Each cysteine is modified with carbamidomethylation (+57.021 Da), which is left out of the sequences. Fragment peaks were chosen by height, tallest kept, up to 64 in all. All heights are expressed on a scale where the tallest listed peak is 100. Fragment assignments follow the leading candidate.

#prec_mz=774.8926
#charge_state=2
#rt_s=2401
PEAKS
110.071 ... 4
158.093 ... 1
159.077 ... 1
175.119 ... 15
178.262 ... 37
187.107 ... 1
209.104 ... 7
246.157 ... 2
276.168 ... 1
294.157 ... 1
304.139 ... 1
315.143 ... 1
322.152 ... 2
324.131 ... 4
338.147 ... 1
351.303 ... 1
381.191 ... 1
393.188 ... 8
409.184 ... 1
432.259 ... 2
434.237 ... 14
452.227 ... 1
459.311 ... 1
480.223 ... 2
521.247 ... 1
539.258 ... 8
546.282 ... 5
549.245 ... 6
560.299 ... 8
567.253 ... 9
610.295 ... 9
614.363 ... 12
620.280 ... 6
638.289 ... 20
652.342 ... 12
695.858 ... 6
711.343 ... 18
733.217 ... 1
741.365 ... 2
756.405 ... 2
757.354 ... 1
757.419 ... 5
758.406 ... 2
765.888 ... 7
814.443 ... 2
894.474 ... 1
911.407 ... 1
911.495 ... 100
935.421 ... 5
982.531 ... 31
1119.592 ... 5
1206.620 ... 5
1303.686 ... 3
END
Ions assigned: [(175.12, "y1 +R"), (276.17, "y2 +T"), (614.36, "y5 +PIQ"), (814.44, "y7 +AE"), (911.50, "y8 +P"), (982.53, "y9 +A"), (1119.59, "y10 +H"), (560.30, "y10²⁺"), (1206.62, "y11 +S"), (1303.69, "y12 +P"), (652.34, "y12²⁺"), (695.86, "y13²⁺ +S"), (159.08, "b2 +SA"), (567.25, "b6"), (638.29, "b7 +A"), (935.42, "b10 +PAE"), (158.09, "y1-NH3"), (894.47, "y8-NH3"), (549.25, "b6-H2O"), (620.28, "b7-H2O"), (539.26, "a6"), (610.30, "a7"), (765.89, "p-H2O²⁺"), (209.10, "int. HA"), (304.14, "int. PSH-H2O"), (322.15, "int. PSH"), (393.19, "int. PSHA"), (409.18, "int. SPSH"), (110.07, "immonium H")]
Peptide call: SASPSHAPAEPIQTR (99%)
Modified residues: none
Elemental formula: C65H105N21O23
Calculated mass: 1547.7692 Da
Error: +0.9 ppm
Bond coverage: 10 of 14
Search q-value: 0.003
Source protein: Cell division protein FtsZ (ftsZ-1, A0AAN1EKC9)
Protein positions: 323-337
Observed mass: 1547.771 Da

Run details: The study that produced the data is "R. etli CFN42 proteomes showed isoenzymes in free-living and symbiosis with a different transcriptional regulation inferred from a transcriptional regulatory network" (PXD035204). Sample species: Rhizobium etli CFN 42. Sample details: strain: CFN42; material: free-living cells; setting: free-living culture; time: 6 h growth; medium: minimal medium with ammonium chloride and succinate. Digestion protease: trypsin. Instrument: LTQ (fragmentation by HCD).